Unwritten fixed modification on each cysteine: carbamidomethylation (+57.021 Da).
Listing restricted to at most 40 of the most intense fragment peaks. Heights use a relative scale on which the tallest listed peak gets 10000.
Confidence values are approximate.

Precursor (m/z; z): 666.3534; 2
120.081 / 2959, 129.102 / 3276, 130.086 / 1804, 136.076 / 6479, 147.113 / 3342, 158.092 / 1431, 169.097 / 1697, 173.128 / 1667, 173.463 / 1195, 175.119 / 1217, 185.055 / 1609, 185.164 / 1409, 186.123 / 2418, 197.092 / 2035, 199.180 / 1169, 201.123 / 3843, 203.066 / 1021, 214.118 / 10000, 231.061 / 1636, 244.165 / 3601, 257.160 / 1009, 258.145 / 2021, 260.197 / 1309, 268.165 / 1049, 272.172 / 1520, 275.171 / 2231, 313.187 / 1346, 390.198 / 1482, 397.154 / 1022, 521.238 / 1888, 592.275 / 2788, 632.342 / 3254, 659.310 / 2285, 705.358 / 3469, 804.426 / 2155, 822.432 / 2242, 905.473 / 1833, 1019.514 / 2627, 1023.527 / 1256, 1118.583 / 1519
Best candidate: VNVNTVLAMDQK
Posterior probability: 99%
Lower-ranked matches: none
PTMs: none
Molecular formula: C56H98N16O19S
Calculated mass: 1330.6915 Da
Precursor mass error: +0.6 ppm
Fragment assignments: y1 (147.113), y2 (275.171), y3 (390.198), y4 (521.238), y5 (592.275), y6 (705.358), y7 (804.426), y8 (905.473), y9 (1019.514), y10 (1118.583), b2 (214.118), b3 (313.187), y1-H2O (129.102), y1-NH3 (130.086), y2-H2O (257.160), y2-NH3 (258.145), b2-NH3 (197.092), a2 (186.123), internal-TV-CO (173.128), internal-TV (201.123)

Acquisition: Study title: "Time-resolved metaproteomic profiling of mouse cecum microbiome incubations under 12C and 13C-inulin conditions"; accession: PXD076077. Protein digestion was performed with trypsin. Acquired on Orbitrap Fusion with HCD.